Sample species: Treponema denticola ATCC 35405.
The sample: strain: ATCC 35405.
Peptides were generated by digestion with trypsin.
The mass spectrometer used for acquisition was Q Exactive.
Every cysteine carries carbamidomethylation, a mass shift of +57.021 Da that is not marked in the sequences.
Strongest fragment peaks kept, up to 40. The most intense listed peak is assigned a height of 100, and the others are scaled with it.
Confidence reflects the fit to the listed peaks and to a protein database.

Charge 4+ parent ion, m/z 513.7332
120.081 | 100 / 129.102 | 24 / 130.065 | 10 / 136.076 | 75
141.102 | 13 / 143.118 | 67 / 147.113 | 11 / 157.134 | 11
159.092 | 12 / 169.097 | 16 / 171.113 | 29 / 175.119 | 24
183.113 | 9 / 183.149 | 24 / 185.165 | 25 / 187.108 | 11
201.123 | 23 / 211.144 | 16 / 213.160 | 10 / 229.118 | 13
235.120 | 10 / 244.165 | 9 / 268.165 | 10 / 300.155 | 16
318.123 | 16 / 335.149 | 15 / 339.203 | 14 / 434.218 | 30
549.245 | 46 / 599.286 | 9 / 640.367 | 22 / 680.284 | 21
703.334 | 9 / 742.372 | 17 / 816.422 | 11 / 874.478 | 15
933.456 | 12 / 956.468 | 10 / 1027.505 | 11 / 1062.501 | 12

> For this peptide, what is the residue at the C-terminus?
R = arginine.

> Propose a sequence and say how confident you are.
{"YKRPSWDEYFMDVCR": "99%"}

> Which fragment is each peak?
{"F immonium": 120.081, "Y immonium": 136.076, "W immonium": 159.092, "y1": 175.119, "y2-NH3": 318.123, "y2": 335.149, "y3": 434.218, "y4": 549.245, "y5": 680.284, "b7": 933.456, "b8": 1062.501}
Looks chimeric with: GLEVLADVTEEHVK, 3+, precursor 513.61. Ions: y1 147.113, b2 171.113, b3 300.155, y6 742.372, y8 956.468, y9 1027.505